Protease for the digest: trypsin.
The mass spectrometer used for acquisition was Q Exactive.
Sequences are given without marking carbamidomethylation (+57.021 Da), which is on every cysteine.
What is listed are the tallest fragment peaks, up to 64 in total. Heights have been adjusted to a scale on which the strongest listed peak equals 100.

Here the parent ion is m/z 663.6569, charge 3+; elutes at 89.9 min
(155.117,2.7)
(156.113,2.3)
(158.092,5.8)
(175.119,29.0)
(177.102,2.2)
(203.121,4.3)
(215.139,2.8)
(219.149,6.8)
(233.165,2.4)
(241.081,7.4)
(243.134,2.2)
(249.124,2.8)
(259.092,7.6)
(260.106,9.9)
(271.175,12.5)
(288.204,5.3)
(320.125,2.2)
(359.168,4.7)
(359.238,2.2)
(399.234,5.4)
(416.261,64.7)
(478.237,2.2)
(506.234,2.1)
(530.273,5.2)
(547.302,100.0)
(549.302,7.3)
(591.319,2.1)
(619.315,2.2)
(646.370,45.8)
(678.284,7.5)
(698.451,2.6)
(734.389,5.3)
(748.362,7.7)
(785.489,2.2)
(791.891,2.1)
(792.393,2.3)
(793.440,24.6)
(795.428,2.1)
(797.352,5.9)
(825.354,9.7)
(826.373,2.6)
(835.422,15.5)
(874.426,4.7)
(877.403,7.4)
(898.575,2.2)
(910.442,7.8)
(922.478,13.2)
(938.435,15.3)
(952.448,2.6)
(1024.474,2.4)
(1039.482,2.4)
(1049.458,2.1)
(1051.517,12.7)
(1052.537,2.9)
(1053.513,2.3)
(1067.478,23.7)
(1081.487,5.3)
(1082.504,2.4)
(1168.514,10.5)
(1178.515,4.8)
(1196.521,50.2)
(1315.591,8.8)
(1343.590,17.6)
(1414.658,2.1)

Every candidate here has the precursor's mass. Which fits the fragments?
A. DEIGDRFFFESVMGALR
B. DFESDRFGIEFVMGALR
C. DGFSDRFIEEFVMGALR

Choice C (DGFSDRFIEEFVMGALR).

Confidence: very strong
Assigned peaks: {"547.302": "y5", "416.261": "y4", "1196.521": "b10", "646.370": "y6", "175.119": "y1", "793.440": "y7", "1067.478": "b9", "1343.590": "b11", "835.422": "y14++", "938.435": "b8", "922.478": "y8", "1051.517": "y9", "271.175": "y2-NH3", "260.106": "internal MGA", "825.354": "b7", "1315.591": "a11", "910.442": "a8", "259.092": "internal EE", "678.284": "b6", "241.081": "internal EE-H2O", "797.352": "a7", "158.092": "y1-NH3", "399.234": "y4-NH3", "288.204": "y2", "734.389": "y12++", "530.273": "y5-NH3", "1178.515": "b10-H2O", "359.168": "internal SDR", "215.139": "internal IE-CO", "1039.482": "a9", "243.134": "internal IE", "320.125": "b3", "359.238": "y3", "1049.458": "b9-H2O", "506.234": "internal FSDR"}